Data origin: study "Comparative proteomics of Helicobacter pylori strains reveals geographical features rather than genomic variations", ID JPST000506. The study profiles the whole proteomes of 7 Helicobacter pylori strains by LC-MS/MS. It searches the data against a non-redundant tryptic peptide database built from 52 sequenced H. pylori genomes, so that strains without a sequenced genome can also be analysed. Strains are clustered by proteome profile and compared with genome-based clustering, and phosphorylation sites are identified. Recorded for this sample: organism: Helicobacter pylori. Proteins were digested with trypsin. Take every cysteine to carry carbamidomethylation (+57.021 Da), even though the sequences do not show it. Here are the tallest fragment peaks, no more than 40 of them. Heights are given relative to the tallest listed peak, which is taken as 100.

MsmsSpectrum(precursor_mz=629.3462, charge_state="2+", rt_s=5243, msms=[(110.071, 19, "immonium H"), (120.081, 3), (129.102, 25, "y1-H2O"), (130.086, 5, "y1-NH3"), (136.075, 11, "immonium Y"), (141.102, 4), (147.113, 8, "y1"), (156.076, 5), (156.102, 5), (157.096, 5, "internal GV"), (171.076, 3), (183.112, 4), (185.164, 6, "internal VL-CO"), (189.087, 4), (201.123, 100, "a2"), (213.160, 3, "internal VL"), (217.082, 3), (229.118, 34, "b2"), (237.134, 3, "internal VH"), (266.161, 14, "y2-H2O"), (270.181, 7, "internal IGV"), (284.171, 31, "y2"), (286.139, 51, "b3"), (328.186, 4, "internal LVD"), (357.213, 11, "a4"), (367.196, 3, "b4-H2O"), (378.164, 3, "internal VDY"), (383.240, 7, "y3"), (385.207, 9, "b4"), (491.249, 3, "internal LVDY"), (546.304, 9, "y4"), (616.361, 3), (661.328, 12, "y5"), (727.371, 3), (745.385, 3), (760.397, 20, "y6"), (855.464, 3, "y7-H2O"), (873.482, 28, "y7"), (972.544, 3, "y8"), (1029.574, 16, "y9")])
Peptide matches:
1) DIGVLVDYVHK	99%
Modified residues: none; Intensity explained: 92%; Stretches of unproven order: D1-I2